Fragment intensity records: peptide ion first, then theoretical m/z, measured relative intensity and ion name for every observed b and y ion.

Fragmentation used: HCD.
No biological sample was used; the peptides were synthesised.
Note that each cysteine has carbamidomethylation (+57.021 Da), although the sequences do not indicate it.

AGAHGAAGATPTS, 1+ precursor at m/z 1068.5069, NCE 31
304.150 (21%) [y3] 337.162 (37%) [b4] 394.183 (31%) [b5]
405.198 (10%) [y4] 465.220 (82%) [b6] 536.258 (78%) [b7]
593.279 (48%) [b8] 604.294 (6%) [y7] 664.316 (93%) [b9]
765.364 (100%) [b10] 869.411 (12%) [y10] 963.464 (7%) [b12]

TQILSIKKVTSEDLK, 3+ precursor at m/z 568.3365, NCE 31
147.113 (58%) [y1] 230.114 (94%) [b2] 260.197 (59%) [y2]
343.198 (22%) [b3] 506.332 (3%) [b9++] 524.306 (7%) [y9++]
543.314 (5%) [b5] 580.848 (3%) [y10++] 591.298 (8%) [y5]
624.364 (27%) [y11++] 680.906 (63%) [y12++] 692.346 (18%) [y6]
722.406 (17%) [b13++] 737.448 (100%) [y13++] 791.415 (17%) [y7]
801.477 (6%) [y14++] 919.509 (14%) [y8] 1047.604 (7%) [y9]
1247.721 (3%) [y11]

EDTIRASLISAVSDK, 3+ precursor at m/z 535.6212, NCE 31
147.113 (23%) [y1] 245.077 (4%) [b2] 262.140 (9%) [y2]
303.658 (4%) [y6++] 349.172 (25%) [y3] 360.200 (6%) [y7++]
448.240 (23%) [y4] 500.277 (6%) [b9++] 519.277 (23%) [y5]
573.828 (7%) [y11++] 606.309 (100%) [y6] 630.370 (6%) [y12++]
680.893 (19%) [y13++] 719.393 (23%) [y7] 738.407 (9%) [y14++]
773.379 (9%) [b7] 832.477 (4%) [y8] 886.463 (26%) [b8]
999.547 (3%) [b9]